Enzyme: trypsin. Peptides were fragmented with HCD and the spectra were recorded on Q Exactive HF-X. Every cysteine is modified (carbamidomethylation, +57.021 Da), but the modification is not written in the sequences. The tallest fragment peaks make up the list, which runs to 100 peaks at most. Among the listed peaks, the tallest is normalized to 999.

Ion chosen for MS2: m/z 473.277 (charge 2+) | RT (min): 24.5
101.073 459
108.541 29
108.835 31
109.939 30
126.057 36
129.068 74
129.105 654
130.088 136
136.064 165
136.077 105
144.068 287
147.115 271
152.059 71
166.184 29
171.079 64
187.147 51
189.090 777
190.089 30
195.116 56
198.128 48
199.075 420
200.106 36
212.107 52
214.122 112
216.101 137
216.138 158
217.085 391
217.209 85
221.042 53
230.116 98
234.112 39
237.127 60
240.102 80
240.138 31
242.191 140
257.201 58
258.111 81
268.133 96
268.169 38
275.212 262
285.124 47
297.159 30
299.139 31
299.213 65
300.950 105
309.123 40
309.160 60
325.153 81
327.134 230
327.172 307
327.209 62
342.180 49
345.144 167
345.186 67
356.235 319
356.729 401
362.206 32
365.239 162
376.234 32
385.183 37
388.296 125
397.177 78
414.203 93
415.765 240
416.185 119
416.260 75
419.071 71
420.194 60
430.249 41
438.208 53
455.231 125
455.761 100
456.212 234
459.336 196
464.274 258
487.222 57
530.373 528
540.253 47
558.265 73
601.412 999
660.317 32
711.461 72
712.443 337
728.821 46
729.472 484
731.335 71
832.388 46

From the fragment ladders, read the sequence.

Since the precursor at m/z 473.277 has charge 2+, its neutral mass is 944.539 Da.

y ladder, starting at 19.018 for water plus a proton, read from the C-terminus:
y1 147.115: +128.097 = K
y2 275.212: +128.097 = K
y3 388.296: +113.084 = L/I
y4 459.336: +71.040 = A
y5 530.373: +71.037 = A
y6 601.412: +71.039 = A
y7 729.472: +128.060 = Q
The last y ion falls 216.07 short of MH+, which corresponds to possibly D + T, or E + S

b ions in order from the N-terminus, measured from a proton (1.007):
b2 217.085: +216.078 = possibly D + T, or E + S
b3 345.144: +128.059 = Q
b4 416.185: +71.041 = A
b5 487.222: +71.037 = A
b6 558.265: +71.043 = A
MH+ - H2O - last b ion: 369.27 = residues not identified by this step

Putting the steps together: (216.078 Da)QAAALKK. This is not a full sequence. Any L could be I.

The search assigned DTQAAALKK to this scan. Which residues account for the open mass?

216.078 Da is DT, whose residues add up to 216.075.
Peptide mass: 944.529 Da (calculated).

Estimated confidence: confident
Ion assignments: 147.115 (y1), 275.212 (y2), 388.296 (y3), 459.336 (y4), 530.373 (y5), 601.412 (y6), 729.472 (y7), 365.239 (y7^2), 415.765 (y8^2), 217.085 (b2), 345.144 (b3), 416.185 (b4), 487.222 (b5), 558.265 (b6), 129.105 (y1-H2O), 130.088 (y1-NH3), 257.201 (y2-H2O), 712.443 (y7-NH3), 356.729 (y7-NH3^2), 199.075 (b2-H2O), 327.134 (b3-H2O), 540.253 (b6-H2O), 189.090 (a2), 464.274 (precursor-H2O^2), 200.106 (internal-QA), 212.107 (internal-TQ-H2O), 214.122 (internal-AAA), 230.116 (internal-TQ), 242.191 (internal-LK), 327.209 (internal-AAAL), 342.180 (internal-QAAA), 101.073 (Q immonium)